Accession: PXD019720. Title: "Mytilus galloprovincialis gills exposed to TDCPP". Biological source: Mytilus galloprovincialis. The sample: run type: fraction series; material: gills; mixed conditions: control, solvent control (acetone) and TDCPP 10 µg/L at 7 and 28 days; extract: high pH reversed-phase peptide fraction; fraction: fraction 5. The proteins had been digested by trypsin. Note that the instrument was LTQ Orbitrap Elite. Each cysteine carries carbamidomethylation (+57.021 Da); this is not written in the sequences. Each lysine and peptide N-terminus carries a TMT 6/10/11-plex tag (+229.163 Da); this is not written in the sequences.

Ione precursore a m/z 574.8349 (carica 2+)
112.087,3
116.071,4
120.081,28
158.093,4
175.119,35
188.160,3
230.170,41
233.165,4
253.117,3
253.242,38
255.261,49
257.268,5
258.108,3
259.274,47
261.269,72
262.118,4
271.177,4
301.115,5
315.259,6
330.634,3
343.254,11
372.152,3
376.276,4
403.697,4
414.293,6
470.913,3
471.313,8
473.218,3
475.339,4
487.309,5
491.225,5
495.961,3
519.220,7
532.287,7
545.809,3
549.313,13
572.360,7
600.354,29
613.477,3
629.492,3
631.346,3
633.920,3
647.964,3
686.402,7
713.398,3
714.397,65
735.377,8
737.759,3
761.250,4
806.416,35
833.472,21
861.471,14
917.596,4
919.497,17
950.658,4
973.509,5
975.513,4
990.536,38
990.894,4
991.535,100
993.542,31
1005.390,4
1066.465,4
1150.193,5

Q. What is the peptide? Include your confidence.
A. LAGENFIR
Certainty: 99%
Not ruled out: nothing close

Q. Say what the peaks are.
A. 112.09: imm R-17; 120.08: imm F; 158.09: y1-17; 175.12: y1; 230.17: tag ion; 258.11: int(AGE); 271.18: y2-17; 301.12: int(GEN); 315.26: a1; 343.25: b1; 372.15: int(AGEN); 414.29: b2; 471.31: b3; 532.29: y4-17; 549.31: y4; 572.36: a4; 600.35: b4; 686.40: a5; 714.40: b5; 735.38: y6; 806.42: y7; 833.47: a6; 861.47: b6

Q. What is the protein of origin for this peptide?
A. Dipeptidase (MGAL_10B022806, A0A8B6DQE9), residues 408 to 415.

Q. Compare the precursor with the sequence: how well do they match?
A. The theoretical value, m/z 574.8349, yields a relative error of 0.0 ppm.

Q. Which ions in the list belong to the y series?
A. y1, y4, y6 and y7.

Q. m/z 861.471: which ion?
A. It is b6 at m/z 861.471: the first 6 residues (LAGENF), charge 1+.